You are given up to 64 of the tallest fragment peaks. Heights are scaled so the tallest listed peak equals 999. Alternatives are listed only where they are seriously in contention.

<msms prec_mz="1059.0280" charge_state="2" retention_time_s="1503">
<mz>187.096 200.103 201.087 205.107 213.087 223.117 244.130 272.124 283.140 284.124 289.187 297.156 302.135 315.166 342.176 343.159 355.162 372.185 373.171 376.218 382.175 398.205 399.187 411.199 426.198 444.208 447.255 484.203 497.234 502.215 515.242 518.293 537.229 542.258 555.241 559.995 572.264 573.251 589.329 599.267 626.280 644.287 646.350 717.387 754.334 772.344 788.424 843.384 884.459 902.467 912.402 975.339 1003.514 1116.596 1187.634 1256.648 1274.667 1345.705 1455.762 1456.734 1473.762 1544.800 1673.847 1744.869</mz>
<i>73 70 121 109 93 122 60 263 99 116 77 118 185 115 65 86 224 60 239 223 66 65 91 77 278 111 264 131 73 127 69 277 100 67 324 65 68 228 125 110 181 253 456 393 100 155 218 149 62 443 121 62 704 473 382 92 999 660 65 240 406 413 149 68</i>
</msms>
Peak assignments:
* 289.187 = y(3)+
* 376.218 = y(4)+
* 447.255 = y(5)+
* 518.293 = y(6)+
* 589.329 = y(7)+
* 646.350 = y(8)+
* 717.387 = y(9)+
* 788.424 = y(10)+
* 902.467 = y(11)+
* 1003.514 = y(12)+
* 1116.596 = y(13)+
* 1187.634 = y(14)+
* 1274.667 = y(15)+
* 1345.705 = y(16)+
* 1473.762 = y(17)+
* 1544.800 = y(18)+
* 1673.847 = y(19)+
* 1744.869 = y(20)+
* 272.124 = b(3)+
* 373.171 = b(4)+
* 444.208 = b(5)+
* 573.251 = b(6)+
* 644.287 = b(7)+
* 772.344 = b(8)+
* 843.384 = b(9)+
* 884.459 = y(11)-H2O+
* 1256.648 = y(15)-H2O+
* 1455.762 = y(17)-H2O+
* 1456.734 = y(17)-NH3+
* 355.162 = b(4)-H2O+
* 426.198 = b(5)-H2O+
* 555.241 = b(6)-H2O+
* 626.280 = b(7)-H2O+
* 754.334 = b(8)-H2O+
* 912.402 = b(10)-H2O+
* 244.130 = a(3)+
* 200.103 = int. AQ
* 201.087 = int. AE
* 284.124 = int. AET-H2O
* 302.135 = int. AET
Candidates:
  AAETAEAQASALTNAAGAAASAAK: secure
Mods: none
Intensity explained: 83%
Bond coverage: 19 of 23
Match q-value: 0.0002
Measured neutral mass: 2116.041 Da

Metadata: Origin (species): Drosophila melanogaster. Sample conditions: material: ovary; extract: streptavidin-enriched biotinylated peptides. Protease: trypsin. Acquisition: HCD on Orbitrap Eclipse.